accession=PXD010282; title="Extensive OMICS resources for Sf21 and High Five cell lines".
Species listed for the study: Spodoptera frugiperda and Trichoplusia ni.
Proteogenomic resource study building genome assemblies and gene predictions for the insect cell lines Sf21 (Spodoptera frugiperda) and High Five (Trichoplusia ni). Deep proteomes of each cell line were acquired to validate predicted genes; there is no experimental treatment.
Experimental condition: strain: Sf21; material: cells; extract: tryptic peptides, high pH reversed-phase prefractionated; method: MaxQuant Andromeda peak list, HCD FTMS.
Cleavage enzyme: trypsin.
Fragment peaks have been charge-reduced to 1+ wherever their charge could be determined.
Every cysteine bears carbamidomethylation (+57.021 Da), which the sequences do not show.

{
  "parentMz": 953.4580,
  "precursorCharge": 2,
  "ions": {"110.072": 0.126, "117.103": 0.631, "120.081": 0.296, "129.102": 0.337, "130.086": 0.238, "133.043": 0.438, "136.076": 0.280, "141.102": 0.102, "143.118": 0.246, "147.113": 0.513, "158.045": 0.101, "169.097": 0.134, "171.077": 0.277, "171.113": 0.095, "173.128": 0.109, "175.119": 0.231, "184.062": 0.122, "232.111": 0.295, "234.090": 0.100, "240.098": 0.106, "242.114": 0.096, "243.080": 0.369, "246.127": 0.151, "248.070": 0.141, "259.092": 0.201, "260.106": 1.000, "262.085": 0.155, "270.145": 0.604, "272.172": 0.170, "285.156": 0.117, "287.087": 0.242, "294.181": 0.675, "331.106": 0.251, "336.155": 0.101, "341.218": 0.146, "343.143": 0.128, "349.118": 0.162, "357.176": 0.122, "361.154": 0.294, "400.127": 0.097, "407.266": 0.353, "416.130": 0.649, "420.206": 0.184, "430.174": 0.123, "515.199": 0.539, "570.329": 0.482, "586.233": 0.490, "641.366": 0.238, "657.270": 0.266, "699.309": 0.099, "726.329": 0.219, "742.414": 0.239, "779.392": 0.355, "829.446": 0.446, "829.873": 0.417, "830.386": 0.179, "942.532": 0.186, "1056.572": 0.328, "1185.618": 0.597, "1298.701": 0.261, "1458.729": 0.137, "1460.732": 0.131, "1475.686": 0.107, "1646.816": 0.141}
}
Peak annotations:
147.113,y1 +K
294.181,y2 +F
407.266,y3 +L
570.329,y4 +Y
641.366,y5 +A
742.414,y6 +T
829.446,y7 +S
942.532,y8 +L
1056.572,y9 +N
1185.618,y10 +E
1298.701,y11 +I
1458.729,y12 +C
1646.816,y14 +TS
260.106,b2 +VC
361.154,b3 +T
129.102,y1-H2O
130.086,y1-NH3
343.143,b3-H2O
430.174,b4-H2O
232.111,a2
234.090,CT-CO internal
248.070,SC internal
262.085,CT internal
331.106,CTS-H2O internal
336.155,TAY internal
349.118,CTS internal
357.176,IEN internal
120.081,immonium F
133.043,immonium C(cam)
136.076,immonium Y
Possible peptides:
  VCTSCIENLSTAYLFK [99%]
Modified residues: only the fixed ones
Molecular formula: C83H132N20O27S2
Theoretical neutral mass: 1904.9012 Da
Error: +0.1 ppm
Intensity explained: 53%
Observed mass: 1904.901 Da
Order not shown by the fragments: V1-C2